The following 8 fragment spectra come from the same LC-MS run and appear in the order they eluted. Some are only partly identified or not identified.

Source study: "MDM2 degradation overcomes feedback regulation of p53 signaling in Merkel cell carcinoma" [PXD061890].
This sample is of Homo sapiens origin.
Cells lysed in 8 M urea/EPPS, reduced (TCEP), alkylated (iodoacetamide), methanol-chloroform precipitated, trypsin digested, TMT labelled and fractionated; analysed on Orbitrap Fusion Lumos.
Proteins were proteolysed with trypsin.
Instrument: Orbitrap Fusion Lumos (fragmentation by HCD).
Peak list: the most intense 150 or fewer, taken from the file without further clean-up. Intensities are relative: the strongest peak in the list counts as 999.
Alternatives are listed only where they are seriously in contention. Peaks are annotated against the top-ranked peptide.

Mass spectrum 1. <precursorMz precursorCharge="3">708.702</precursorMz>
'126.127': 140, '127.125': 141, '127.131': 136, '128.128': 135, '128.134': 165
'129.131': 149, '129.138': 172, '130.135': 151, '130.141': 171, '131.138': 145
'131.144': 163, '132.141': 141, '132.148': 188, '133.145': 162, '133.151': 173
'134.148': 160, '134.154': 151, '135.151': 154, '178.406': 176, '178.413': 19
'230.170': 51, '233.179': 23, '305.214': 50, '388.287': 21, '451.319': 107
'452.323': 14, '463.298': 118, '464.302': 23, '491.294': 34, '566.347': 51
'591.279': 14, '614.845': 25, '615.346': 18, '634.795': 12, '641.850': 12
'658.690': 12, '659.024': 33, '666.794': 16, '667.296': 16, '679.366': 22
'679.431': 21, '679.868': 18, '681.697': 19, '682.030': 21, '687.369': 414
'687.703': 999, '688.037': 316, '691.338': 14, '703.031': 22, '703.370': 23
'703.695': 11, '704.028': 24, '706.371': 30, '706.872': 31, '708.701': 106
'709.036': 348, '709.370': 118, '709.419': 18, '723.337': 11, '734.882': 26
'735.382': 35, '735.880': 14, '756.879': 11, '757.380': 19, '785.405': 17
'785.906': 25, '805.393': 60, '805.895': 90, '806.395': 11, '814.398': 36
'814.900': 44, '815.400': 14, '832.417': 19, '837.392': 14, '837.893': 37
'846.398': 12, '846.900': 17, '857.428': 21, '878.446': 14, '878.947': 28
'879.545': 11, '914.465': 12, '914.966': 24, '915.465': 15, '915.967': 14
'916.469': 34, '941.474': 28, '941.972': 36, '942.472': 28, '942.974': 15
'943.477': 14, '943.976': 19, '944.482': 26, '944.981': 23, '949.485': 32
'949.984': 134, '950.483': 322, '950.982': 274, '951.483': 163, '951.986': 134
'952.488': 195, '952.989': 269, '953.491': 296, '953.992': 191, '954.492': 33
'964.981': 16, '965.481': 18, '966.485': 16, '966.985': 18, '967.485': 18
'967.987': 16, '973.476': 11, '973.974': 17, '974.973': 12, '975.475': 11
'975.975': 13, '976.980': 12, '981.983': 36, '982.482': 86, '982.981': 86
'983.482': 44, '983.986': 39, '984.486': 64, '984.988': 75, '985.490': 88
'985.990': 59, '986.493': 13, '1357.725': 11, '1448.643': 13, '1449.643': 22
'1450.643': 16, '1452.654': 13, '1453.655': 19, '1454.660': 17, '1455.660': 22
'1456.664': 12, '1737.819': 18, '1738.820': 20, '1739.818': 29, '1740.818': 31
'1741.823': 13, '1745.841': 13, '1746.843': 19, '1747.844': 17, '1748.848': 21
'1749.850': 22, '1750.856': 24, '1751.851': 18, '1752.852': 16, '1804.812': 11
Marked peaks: -
Putative IDs: no reliable match

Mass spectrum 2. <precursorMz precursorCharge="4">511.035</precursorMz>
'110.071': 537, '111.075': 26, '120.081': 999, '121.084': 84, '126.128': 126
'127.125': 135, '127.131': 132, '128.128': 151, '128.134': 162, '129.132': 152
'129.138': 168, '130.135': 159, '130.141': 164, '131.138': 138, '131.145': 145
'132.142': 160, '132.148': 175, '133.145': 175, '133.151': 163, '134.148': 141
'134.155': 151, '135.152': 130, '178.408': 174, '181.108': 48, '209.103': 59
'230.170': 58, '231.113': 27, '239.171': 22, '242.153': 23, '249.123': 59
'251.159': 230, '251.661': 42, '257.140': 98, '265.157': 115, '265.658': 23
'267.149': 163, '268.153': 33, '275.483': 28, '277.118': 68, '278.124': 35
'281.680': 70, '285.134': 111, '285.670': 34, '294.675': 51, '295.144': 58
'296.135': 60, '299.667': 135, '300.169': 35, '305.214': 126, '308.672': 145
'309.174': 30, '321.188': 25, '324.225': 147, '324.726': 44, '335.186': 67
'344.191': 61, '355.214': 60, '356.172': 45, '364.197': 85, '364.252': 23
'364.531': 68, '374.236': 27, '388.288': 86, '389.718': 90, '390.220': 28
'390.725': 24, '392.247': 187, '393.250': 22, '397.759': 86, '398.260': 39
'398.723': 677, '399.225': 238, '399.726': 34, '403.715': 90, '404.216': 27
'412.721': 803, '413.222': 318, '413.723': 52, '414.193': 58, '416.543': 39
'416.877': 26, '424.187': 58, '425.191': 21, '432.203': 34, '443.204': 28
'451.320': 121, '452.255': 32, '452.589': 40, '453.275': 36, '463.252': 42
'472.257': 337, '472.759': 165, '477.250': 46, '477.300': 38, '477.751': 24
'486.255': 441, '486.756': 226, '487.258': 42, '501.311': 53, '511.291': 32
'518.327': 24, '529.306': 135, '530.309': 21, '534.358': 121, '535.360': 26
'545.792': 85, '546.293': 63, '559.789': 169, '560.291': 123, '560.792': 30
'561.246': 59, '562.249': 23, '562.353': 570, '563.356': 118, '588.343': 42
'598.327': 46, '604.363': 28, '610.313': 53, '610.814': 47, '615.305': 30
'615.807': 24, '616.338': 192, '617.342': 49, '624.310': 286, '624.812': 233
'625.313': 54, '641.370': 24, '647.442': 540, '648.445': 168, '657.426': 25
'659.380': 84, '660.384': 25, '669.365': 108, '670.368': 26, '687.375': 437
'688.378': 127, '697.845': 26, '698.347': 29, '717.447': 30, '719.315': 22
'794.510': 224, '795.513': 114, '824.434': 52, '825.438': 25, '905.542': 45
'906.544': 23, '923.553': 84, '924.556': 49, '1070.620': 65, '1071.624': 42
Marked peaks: y1 +K[TMTpro] (451.320); y2 +T[Dehydrated] (534.358); y3 +L (647.442); y3^2 (324.225); y4 +F (794.510); y4^2 (397.759); y5 +E (923.553); y6 +F (1070.620); y8^3 +HF (452.255); y11^4 +HSA (413.222); b1 +[TMTpro]-S (392.247); b2 +H (529.306); b2^2 (265.157); b3 +S (616.338); b3^2 (308.672); b4 +A (687.375); b4^2 (344.191); b5 +H (824.434); b5^2 (412.721); b5^3 (275.483); b6^2 +F (486.255); b7^2 +F (559.789); b8^2 +E (624.310); b8^3 (416.543); b9^2 +F (697.845); y5-18 (905.542); y5-18^2 (453.275); b3-18 (598.327); b3-18^2 (299.667); b4-18 (669.365); b4-18^2 (335.186); b5-18^2 (403.715); b6-18^2 (477.250); b8-18^2 (615.305); a1 (364.252); a2 (501.311); a3 (588.343); a4 (659.380); int. AH-28 (181.108); int. AH (209.103); int. FE-28 (249.123); int. HF-28 (257.140); int. FF-28 (267.149); int. FE (277.118); int. HSA-18 (278.124); int. HF (285.134); int. FF (295.144); int. HSA (296.135); int. AHF (356.172); int. FFE (424.187); int. HFF (432.203); int. SAHF (443.204); int. HFFE (561.246); imm. H (110.071); imm. F (120.081); intact tag (305.214); reporter ion (126.128); reporter ion (127.125); reporter ion (127.131); reporter ion (128.128); reporter ion (128.134); reporter ion (129.132); reporter ion (129.138); reporter ion (130.135); reporter ion (130.141); reporter ion (131.138); reporter ion (131.145); reporter ion (132.142); reporter ion (132.148); reporter ion (133.145); reporter ion (133.151); reporter ion (134.148); reporter ion (134.155); reporter ion (135.152); imm. H isotope (111.075); imm. F isotope (121.084); b2^2 isotope (265.658); int. FF-28 isotope (268.153); b3-18^2 isotope (300.169); b3^2 isotope (309.174); y3^2 isotope (324.726); b1 isotope (393.250); y4^2 isotope (398.260); b5-18^2 isotope (404.216); b8^3 isotope (416.877); int. FFE isotope (425.191); y8^3 isotope (452.589); b6-18^2 isotope (477.751); b6^2 isotope (486.756); b6^2 2nd isotope (487.258); b2 isotope (530.309); y2 isotope (535.360); b7^2 isotope (560.291); b7^2 2nd isotope (560.792); int. HFFE isotope (562.249); b8-18^2 isotope (615.807); b3 isotope (617.342); b8^2 isotope (624.812); b8^2 2nd isotope (625.313); y3 isotope (648.445); a4 isotope (660.384); b4-18 isotope (670.368); b4 isotope (688.378); b9^2 isotope (698.347); y4 isotope (795.513); b5 isotope (825.438); y5-18 isotope (906.544); y5 isotope (924.556); y6 isotope (1071.624)
Putative IDs: {"[TMTpro]-SHSAHFFEFLT[Dehydrated]K[TMTpro]": "high, 90%"}

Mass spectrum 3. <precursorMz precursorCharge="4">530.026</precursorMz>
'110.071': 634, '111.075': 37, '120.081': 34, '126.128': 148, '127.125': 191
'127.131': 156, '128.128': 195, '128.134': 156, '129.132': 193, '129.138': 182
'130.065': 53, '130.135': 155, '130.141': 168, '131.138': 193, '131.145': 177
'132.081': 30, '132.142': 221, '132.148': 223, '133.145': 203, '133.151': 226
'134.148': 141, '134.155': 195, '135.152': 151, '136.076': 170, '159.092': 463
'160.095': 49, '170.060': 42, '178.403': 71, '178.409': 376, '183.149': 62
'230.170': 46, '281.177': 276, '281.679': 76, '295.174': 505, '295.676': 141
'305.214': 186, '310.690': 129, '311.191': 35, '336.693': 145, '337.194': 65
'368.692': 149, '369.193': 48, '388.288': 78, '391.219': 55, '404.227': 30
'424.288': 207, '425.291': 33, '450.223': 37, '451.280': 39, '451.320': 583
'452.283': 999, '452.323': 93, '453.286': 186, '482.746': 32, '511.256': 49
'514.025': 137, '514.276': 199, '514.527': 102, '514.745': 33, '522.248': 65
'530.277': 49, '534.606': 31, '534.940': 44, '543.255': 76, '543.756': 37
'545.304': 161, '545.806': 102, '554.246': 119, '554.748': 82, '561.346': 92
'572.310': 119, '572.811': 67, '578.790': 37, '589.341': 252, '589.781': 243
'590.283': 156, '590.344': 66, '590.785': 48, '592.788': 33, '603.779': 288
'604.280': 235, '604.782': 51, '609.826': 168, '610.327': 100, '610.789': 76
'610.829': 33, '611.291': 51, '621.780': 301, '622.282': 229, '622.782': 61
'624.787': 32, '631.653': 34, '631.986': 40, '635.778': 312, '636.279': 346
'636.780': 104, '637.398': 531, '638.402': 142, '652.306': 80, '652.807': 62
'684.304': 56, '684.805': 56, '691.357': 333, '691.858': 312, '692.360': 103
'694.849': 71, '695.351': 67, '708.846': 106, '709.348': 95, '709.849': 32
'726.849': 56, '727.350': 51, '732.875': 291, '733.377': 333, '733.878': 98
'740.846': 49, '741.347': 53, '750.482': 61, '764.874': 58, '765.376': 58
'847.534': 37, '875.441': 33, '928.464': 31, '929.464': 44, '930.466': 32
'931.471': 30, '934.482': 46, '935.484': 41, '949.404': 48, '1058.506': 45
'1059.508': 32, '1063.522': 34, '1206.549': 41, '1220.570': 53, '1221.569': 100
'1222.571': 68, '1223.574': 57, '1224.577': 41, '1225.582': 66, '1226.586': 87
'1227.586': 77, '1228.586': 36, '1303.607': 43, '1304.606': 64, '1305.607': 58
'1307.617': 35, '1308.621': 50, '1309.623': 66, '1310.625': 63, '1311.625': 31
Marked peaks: -
Putative IDs: unknown

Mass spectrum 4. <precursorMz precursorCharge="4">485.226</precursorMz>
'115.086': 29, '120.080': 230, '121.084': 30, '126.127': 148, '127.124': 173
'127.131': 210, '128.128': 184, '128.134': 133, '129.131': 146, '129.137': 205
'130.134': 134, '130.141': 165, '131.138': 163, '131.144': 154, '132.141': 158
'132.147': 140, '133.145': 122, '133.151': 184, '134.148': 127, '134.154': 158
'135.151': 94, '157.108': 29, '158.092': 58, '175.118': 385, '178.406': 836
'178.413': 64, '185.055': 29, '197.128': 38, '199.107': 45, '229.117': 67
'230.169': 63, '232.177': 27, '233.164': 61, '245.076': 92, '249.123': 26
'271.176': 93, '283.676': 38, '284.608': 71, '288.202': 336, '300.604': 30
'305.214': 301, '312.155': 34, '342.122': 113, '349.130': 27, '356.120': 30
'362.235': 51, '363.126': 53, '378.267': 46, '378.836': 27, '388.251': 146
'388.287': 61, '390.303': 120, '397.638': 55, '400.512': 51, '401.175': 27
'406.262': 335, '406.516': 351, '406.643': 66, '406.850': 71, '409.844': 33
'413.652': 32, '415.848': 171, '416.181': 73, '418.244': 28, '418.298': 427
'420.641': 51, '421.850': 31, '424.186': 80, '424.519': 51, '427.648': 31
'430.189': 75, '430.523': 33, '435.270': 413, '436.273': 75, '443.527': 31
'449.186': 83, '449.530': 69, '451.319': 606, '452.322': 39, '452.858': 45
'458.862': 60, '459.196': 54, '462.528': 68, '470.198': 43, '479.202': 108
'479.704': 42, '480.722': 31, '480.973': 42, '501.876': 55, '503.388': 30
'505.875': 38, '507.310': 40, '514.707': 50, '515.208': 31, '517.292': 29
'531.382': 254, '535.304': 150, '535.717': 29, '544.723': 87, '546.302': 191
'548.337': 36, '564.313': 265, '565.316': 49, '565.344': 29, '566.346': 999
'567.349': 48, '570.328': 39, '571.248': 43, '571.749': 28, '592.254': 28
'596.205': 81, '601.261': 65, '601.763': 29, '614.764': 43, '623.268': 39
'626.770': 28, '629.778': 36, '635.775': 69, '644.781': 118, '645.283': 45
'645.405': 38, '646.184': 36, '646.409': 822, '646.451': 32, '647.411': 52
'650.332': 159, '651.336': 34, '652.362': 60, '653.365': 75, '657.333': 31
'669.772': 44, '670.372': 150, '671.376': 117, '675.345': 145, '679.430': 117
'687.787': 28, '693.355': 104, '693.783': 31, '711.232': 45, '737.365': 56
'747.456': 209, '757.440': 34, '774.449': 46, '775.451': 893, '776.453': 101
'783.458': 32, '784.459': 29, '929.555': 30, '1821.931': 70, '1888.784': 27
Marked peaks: y1 +R (175.118); y2 +L (288.202); y3 +F (435.270); y4 +E (564.313); y5 +E (693.355); y7^2 +PE[Cation:Ca] (479.202); y8^2 +M (544.723); y9^2 +L (601.261); y10^2 +S (644.781); b1 +[TMTpro]-T (406.262); b2 +E (535.304); b3 +D (650.332); b4 +S (737.365); y1-18 (157.108); y1-17 (158.092); y2-17 (271.176); y3-17 (418.244); y4-18 (546.302); y5-18 (675.345); y7-18^2 (470.198); y8-18^2 (535.717); y9-18^2 (592.254); y10-18^2 (635.775); y11-17^2 (693.783); b2-18 (517.292); a1 (378.267); a2 (507.310); precursor-18^4 (480.722); imm. F (120.080); intact tag (305.214); reporter ion (126.127); reporter ion (127.124); reporter ion (127.131); reporter ion (128.128); reporter ion (128.134); reporter ion (129.131); reporter ion (129.137); reporter ion (130.134); reporter ion (130.141); reporter ion (131.138); reporter ion (131.144); reporter ion (132.141); reporter ion (132.147); reporter ion (133.145); reporter ion (133.151); reporter ion (134.148); reporter ion (134.154); reporter ion (135.151); imm. F isotope (121.084); y3 isotope (436.273); y7^2 isotope (479.704); precursor-18^4 isotope (480.973); y4 isotope (565.316); y9^2 isotope (601.763); y10^2 isotope (645.283); b3 isotope (651.336)
Putative IDs: {"[TMTpro]-TEDSLMPEEEFLR plus a calcium ion in place of two protons (+37.947 Da), site not determined": "high, 90%"}

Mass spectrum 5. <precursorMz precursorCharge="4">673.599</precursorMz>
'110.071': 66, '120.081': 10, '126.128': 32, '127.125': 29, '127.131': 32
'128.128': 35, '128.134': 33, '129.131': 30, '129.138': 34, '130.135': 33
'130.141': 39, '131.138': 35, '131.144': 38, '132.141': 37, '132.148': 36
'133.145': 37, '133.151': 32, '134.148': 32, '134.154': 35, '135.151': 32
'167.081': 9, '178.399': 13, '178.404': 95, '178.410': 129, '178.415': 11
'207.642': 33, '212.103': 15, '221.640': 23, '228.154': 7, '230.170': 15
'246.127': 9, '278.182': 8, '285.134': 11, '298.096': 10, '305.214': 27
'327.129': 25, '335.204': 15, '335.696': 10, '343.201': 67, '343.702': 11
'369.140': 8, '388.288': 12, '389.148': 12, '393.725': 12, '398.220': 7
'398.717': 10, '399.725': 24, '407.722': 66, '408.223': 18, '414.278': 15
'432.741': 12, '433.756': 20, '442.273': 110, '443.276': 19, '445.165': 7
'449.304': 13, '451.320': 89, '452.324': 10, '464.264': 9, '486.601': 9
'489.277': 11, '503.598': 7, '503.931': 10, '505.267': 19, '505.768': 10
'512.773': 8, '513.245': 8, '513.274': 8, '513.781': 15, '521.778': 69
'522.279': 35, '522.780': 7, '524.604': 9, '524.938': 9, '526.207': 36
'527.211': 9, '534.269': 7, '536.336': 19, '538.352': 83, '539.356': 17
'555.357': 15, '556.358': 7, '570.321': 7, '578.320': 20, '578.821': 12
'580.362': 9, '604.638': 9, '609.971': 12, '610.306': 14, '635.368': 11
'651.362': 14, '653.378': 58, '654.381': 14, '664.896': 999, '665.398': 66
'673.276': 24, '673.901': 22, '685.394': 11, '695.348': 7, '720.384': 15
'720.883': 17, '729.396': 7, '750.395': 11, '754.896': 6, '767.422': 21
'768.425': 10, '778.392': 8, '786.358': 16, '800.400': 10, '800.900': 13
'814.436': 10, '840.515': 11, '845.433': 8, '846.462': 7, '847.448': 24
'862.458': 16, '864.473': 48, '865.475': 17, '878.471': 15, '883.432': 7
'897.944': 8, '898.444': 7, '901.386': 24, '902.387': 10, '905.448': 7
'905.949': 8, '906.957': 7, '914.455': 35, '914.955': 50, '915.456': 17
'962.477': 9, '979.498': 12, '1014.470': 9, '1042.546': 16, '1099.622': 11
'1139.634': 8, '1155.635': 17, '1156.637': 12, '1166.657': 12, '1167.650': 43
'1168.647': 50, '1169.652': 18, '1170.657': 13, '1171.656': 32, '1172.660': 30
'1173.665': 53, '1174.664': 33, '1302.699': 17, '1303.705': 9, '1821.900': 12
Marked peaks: -
Putative IDs: not identified

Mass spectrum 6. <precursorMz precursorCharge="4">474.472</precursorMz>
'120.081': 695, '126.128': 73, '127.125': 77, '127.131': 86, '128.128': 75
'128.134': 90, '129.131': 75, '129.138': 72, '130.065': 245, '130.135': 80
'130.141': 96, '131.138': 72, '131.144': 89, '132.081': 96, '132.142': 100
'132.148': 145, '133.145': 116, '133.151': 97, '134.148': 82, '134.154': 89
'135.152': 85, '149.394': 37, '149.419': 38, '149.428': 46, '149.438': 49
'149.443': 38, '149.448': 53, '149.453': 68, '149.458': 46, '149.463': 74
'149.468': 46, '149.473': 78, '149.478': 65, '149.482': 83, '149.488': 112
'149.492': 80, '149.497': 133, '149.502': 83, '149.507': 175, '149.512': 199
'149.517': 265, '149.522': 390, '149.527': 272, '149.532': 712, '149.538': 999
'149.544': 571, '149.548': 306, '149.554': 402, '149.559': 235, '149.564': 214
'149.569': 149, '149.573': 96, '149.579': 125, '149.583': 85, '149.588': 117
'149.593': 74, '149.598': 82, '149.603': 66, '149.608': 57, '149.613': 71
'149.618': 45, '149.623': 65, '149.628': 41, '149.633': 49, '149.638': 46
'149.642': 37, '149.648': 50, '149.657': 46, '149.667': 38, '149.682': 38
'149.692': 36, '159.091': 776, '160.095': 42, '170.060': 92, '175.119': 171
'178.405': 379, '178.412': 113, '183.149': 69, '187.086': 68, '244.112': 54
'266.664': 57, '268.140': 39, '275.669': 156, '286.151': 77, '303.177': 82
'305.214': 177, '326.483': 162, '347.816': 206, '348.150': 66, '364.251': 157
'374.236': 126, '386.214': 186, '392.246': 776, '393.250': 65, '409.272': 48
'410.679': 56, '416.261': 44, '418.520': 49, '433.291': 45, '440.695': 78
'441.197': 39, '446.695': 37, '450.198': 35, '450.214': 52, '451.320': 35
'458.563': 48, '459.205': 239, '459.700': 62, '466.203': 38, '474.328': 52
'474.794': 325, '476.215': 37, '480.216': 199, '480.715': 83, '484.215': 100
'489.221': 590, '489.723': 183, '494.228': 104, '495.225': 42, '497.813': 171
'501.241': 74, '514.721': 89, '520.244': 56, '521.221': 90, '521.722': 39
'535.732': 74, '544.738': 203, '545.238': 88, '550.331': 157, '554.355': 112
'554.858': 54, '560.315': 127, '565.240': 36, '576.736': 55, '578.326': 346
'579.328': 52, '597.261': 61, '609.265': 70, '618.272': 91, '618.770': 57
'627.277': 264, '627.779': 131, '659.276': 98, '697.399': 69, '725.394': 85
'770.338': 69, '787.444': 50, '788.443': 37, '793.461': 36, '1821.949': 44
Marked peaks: y1 +R (175.119); y2 +Q (303.177); y3 +M[Oxidation] (450.214); y4 +D (565.240); y8^2 (521.221); y10^2 +FE (659.276); b1 +[TMTpro]-S (392.246); b2 +W (578.326); b3 +F (725.394); y2-17 (286.151); y3-64 (386.214); y4-64 (501.241); y8-64^2 (489.221); y9-18^2 (576.736); y10-64^2 (627.277); b2-18 (560.315); a1 (364.251); a2 (550.331); a3 (697.399); imm. F (120.081); imm. W (159.091); intact tag (305.214); reporter ion (126.128); reporter ion (127.125); reporter ion (127.131); reporter ion (128.128); reporter ion (128.134); reporter ion (129.131); reporter ion (129.138); reporter ion (130.135); reporter ion (130.141); reporter ion (131.138); reporter ion (131.144); reporter ion (132.142); reporter ion (132.148); reporter ion (133.145); reporter ion (133.151); reporter ion (134.148); reporter ion (134.154); reporter ion (135.152); imm. W isotope (160.095); b1 isotope (393.250); y8-64^2 isotope (489.723); y8^2 isotope (521.722); b2 isotope (579.328); y10-64^2 isotope (627.779)
Putative IDs: {"[TMTpro]-SWFEPLVEDM[Oxidation]QR with a calcium ion in place of two protons (+37.947 Da) (unlocalised)": "high, 90%"}

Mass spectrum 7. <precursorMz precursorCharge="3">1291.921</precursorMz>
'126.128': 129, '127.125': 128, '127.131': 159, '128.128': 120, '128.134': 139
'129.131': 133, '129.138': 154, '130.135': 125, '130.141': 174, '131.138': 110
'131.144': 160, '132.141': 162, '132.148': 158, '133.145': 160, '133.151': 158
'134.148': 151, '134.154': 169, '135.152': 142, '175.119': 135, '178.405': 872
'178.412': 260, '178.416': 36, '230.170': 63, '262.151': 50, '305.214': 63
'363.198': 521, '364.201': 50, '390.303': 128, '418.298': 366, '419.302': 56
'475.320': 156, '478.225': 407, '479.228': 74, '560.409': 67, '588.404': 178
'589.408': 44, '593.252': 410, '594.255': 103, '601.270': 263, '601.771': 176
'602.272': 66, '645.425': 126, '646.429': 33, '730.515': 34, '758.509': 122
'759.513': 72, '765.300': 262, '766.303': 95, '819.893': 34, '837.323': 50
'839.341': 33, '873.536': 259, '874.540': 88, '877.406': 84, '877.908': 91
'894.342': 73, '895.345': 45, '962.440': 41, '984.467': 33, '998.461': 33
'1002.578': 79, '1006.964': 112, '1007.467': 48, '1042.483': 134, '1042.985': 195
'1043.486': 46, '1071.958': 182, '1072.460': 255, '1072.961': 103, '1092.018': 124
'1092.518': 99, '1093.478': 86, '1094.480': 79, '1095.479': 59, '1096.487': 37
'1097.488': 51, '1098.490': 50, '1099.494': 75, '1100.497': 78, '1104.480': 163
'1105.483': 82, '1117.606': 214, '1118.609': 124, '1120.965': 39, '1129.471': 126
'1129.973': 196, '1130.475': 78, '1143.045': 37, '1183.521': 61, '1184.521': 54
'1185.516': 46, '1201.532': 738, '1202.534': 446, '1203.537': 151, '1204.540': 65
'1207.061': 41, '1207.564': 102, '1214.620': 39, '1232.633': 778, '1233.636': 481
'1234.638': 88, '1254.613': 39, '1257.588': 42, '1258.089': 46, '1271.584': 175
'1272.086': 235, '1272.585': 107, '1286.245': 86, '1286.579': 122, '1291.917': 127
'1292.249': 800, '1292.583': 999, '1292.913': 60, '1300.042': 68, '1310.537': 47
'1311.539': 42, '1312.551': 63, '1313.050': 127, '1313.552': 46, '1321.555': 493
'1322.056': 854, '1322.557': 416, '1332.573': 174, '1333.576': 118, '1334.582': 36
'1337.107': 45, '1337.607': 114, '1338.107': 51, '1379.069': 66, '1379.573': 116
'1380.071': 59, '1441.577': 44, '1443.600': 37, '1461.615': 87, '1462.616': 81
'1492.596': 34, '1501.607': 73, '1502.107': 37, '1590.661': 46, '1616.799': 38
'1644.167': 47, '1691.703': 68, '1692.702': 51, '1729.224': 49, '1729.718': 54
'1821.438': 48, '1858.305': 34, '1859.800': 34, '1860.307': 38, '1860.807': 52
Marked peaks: -
Putative IDs: no reliable match

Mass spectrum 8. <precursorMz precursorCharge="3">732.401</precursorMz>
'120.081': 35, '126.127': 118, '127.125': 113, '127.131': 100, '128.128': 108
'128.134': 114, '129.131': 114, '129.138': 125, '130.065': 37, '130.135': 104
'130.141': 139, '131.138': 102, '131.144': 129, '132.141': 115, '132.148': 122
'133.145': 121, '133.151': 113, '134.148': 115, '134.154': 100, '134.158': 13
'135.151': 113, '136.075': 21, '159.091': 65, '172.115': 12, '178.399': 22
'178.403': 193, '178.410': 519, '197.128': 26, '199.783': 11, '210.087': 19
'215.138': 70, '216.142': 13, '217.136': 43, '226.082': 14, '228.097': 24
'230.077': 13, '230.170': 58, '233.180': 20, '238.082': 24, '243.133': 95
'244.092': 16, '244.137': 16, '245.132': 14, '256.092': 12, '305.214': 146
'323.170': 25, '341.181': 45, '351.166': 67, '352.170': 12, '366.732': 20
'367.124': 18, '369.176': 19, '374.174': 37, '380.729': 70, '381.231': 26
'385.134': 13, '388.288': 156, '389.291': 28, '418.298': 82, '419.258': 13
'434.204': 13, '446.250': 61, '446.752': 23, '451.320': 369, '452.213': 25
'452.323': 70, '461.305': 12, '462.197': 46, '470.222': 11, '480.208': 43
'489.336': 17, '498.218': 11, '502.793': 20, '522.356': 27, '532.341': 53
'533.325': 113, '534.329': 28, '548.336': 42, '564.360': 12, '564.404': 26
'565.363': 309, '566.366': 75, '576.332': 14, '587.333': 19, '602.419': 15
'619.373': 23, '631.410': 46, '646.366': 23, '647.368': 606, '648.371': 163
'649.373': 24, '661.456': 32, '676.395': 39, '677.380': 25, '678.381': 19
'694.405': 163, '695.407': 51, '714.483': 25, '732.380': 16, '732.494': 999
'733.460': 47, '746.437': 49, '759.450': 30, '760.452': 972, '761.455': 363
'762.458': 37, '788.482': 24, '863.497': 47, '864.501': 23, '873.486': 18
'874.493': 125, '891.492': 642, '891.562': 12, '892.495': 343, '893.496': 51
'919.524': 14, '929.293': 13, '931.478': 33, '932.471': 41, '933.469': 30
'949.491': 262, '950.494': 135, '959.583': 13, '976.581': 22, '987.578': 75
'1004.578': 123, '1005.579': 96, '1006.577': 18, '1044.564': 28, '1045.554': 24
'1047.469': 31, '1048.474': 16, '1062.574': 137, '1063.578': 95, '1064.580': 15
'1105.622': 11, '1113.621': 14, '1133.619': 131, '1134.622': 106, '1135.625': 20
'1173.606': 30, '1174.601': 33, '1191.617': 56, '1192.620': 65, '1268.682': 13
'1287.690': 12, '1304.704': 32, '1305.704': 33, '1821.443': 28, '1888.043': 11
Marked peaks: y1 +K[TMTpro] (451.320); y2 +N (565.363); y3 +E (694.405); y6 +DGT[Dehydrated] (949.491); y7 +L (1062.574); y8 +E (1191.617); y9 +L (1304.704); b1 +[TMTpro]-L (418.298); b2 +D (533.325); b3 +N (647.368); b4 +L (760.452); b5 +M (891.492); b6 +L (1004.578); b7 +E (1133.619); y2-17 (548.336); y3-18 (676.395); y3-17 (677.380); y6-18 (931.478); y6-17 (932.471); y7-18 (1044.564); y7-17 (1045.554); y8-18 (1173.606); y8-17 (1174.601); b5-18 (873.486); a3 (619.373); a5 (863.497); a6 (976.581); a7 (1105.622); int. LE-28 (215.138); int. LM-28 (217.136); int. EN-18 (226.082); int. DN (230.077); int. DGT[Dehydrated]-18 (238.082); int. LE (243.133); int. EN (244.092); int. LM (245.132); int. DGT[Dehydrated] (256.092); int. LDGT[Dehydrated] (369.176); int. MLE (374.174); int. DGT[Dehydrated]E (385.134); intact tag (305.214); reporter ion (126.127); reporter ion (127.125); reporter ion (127.131); reporter ion (128.128); reporter ion (128.134); reporter ion (129.131); reporter ion (129.138); reporter ion (130.135); reporter ion (130.141); reporter ion (131.138); reporter ion (131.144); reporter ion (132.141); reporter ion (132.148); reporter ion (133.145); reporter ion (133.151); reporter ion (134.148); reporter ion (134.154); reporter ion (134.158); reporter ion (135.151); int. LE-28 isotope (216.142); int. LE isotope (244.137); y1 isotope (452.323); b2 isotope (534.329); y2 isotope (566.366); b3 isotope (648.371); b3 2nd isotope (649.373); y3-17 isotope (678.381); y3 isotope (695.407); b4 isotope (761.455); b4 2nd isotope (762.458); a5 isotope (864.501); b5 isotope (892.495); b5 2nd isotope (893.496); y6-17 isotope (933.469); y6 isotope (950.494); b6 isotope (1005.579); b6 2nd isotope (1006.577); y7 isotope (1063.578); y7 2nd isotope (1064.580); b7 isotope (1134.622); b7 2nd isotope (1135.625); y8 isotope (1192.620); y9 isotope (1305.704)
Putative IDs: {"[TMTpro]-LDNLMLELDGT[Dehydrated]ENK[TMTpro]": "low, 55%", "[TMTpro]-LDNLMLELD[Dehydrated]GTENK[TMTpro]": "very low, 30%"}